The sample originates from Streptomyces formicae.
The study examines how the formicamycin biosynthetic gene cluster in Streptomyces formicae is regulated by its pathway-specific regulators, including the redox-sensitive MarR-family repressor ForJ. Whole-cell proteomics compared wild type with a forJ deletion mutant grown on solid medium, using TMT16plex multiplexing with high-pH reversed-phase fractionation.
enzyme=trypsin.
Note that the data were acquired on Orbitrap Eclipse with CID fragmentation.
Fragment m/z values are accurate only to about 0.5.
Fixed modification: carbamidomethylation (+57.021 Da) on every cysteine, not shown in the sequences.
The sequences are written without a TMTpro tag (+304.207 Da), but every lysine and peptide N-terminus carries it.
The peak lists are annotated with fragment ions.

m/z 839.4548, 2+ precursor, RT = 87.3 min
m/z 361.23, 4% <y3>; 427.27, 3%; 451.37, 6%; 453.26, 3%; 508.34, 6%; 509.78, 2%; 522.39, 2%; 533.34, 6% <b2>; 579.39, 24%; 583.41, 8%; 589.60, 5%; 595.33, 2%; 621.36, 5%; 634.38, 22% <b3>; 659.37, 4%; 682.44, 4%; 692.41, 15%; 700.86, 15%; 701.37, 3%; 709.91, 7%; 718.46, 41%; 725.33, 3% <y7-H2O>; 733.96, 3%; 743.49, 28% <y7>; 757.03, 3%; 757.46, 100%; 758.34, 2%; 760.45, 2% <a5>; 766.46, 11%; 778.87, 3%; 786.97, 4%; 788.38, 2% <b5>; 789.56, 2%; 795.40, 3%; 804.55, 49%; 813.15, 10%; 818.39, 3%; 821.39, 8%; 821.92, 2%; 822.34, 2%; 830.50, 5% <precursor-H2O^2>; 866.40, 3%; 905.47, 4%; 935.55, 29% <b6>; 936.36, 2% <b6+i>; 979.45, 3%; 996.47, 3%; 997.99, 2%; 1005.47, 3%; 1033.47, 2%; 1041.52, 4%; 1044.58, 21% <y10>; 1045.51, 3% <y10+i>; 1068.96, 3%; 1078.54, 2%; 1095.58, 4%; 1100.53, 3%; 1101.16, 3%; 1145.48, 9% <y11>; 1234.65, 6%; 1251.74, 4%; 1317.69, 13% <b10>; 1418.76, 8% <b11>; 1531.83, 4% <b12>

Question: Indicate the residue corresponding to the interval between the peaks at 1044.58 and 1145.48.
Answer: Gap of 100.90 observed, consistent with residue mass 101.05 for threonine (T).

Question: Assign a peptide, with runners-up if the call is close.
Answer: EVTPGFPDGLTIQ
Probability: 99%

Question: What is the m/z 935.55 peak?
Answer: The peak at m/z 935.55 is assigned to b6, which represents the first 6 residues (EVTPGF), charge 1+.

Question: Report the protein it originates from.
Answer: Lipoprotein, putative (KY5_1926, A0A291Q681), residues 86 to 98.

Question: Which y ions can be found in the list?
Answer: y3, y7, y10 and y11.